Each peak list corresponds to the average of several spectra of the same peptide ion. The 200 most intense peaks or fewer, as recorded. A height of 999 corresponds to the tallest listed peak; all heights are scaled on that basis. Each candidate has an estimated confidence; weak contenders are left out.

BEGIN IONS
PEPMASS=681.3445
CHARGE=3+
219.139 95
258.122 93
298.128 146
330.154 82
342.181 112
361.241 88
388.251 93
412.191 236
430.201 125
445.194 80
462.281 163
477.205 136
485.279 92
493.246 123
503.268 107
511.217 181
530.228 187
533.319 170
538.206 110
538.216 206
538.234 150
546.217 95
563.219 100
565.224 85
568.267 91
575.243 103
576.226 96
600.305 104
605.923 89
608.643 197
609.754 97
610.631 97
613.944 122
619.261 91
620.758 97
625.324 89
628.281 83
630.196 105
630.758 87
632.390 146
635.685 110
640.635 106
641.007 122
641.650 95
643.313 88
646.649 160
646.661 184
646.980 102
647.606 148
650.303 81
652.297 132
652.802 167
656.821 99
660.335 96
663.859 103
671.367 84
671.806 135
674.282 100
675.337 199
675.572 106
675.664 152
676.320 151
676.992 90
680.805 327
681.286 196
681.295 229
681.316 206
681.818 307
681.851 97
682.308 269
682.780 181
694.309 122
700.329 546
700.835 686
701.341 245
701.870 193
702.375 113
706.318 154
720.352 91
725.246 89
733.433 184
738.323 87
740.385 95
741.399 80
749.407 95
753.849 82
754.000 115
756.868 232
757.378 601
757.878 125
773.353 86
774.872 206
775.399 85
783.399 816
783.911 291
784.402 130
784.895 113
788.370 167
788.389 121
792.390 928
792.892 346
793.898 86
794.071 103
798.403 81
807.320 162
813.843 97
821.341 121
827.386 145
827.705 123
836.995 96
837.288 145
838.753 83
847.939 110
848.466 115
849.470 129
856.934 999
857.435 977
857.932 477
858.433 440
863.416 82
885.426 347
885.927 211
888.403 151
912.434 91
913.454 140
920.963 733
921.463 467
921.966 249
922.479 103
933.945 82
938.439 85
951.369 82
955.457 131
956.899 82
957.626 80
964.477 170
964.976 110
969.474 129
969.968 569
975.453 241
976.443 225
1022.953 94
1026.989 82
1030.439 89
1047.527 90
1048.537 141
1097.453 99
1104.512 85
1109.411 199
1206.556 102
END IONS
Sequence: NSQFYRPTAEDTVATTLK (almost certain)
Formula: C89H140N24O31 | Theoretical neutral mass: 2041.0116 Da | Explained intensity: 31% | Order taken from the database: R6-T8, A9-E10, T16-K18
Explained peaks: 361.241 [y3] | 462.281 [y4] | 477.205 [b4] | 533.319 [y5] | 632.390 [y6] | 643.313 [y17^3+] | 675.337 [parent-18^3+] | 675.664 [parent-18^3+ M+1] | 701.870 [y13^2+] | 702.375 [y13^2+ M+1] | 733.433 [y7] | 783.399 [y14^2+] | 783.911 [y14^2+ M+1] | 784.402 [y14^2+ M+2] | 784.895 [y14^2+ M+3] | 847.939 [y15-18^2+] | 848.466 [y8] | 856.934 [y15^2+] | 857.435 [y15^2+ M+1] | 857.932 [y15^2+ M+2] | 858.433 [y15^2+ M+3] | 920.963 [y16^2+] | 921.463 [y16^2+ M+1] | 921.966 [y16^2+ M+2] | 922.479 [y16^2+ M+3] | 964.477 [y17^2+] | 964.976 [y17^2+ M+1] | 976.443 [b8-18] | 1048.537 [y10]

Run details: The sample was taken from Zea mays. Fragmentation was done with CID.